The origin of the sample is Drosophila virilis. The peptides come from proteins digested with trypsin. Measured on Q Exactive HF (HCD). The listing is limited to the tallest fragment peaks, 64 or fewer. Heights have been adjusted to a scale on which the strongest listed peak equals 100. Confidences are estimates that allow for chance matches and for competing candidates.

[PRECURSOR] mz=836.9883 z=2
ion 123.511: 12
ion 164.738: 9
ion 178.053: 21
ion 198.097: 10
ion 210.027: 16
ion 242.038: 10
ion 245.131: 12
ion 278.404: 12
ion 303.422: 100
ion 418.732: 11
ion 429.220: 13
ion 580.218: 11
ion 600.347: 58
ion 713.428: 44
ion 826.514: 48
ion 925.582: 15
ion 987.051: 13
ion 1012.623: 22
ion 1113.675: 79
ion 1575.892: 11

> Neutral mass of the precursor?
1671.962 Da; that is (m/z − 1.00728) times 2.

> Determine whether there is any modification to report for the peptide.
No reportable modification.

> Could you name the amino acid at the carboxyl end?
It is arginine (R).

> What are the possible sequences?
IMTTITSVLLPTLNR
Match confidence: 0.99

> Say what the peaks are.
600.347 → y5
713.428 → y6
826.514 → y7
925.582 → y8
1012.623 → y9
1113.675 → y10
245.131 → b2
429.220 → b4-H2O

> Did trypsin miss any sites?
No.

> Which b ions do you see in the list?
b2.